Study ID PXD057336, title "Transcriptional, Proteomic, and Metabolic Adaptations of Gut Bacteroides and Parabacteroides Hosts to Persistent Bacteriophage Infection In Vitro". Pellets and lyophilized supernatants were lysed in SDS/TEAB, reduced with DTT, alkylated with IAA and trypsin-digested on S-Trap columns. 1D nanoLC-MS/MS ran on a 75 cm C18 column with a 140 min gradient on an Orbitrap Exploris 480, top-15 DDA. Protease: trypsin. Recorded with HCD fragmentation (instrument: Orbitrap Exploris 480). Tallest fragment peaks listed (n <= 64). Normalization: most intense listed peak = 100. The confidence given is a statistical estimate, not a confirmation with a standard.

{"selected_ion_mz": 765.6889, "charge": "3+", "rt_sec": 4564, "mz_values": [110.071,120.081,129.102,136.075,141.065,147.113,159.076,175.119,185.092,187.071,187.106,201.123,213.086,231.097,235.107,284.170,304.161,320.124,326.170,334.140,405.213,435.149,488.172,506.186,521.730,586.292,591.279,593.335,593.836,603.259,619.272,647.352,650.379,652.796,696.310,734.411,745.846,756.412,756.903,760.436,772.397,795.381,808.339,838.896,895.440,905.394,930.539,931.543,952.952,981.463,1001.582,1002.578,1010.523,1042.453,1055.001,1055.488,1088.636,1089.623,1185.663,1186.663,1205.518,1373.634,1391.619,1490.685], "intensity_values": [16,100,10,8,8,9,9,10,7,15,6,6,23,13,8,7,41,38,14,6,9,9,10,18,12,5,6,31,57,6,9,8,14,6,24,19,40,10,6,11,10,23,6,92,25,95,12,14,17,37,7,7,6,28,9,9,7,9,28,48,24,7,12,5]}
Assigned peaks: 175.119 [y(1) +R]; 304.161 [y(2) +E]; 808.339 [y(8)]; 905.394 [y(9) +P]; 1042.453 [y(10) +H]; 521.730 [y(10)++]; 1205.518 [y(11) +Y]; 603.259 [y(11)++]; 652.796 [y(12)++ +V]; 1391.619 [y(13) +S]; 696.310 [y(13)++]; 1490.685 [y(14) +V]; 745.846 [y(14)++]; 795.381 [y(15)++ +V]; 838.896 [y(16)++ +S]; 895.440 [y(17)++ +I]; 952.952 [y(18)++ +D]; 981.463 [y(19)++ +G]; 1055.001 [y(20)++ +F]; 187.071 [b(2) +AD]; 334.140 [b(3) +F]; 506.186 [b(5) +GD]; 619.272 [b(6) +I]; 488.172 [b(5)-H2O]; 159.076 [a(2)]; 591.279 [a(6)]; 185.092 [internal-PS]; 187.106 [internal-SV]; 201.123 [internal-IS]; 320.124 [internal-DFG]; 435.149 [internal-DFGD]; 110.071 [H immonium]; 120.081 [F immonium]; 136.075 [Y immonium]
Interpretation: ADFGDISVVSVYHPSGTSGDER - fair, 75%; or ADFGDLSVVSVYHPSGTSGDER - speculative, 25%
Probable second peptide in the scan: ETLPSAGIISYLHK/2 at m/z 764.92, with 147.113 [y(1)]; 231.097 [b(2)]; 284.170 [y(2)]; 647.352 [y(5)]; 760.436 [y(6)]; 930.539 [y(8)]; 1001.582 [y(9)]; 1185.663 [y(11)]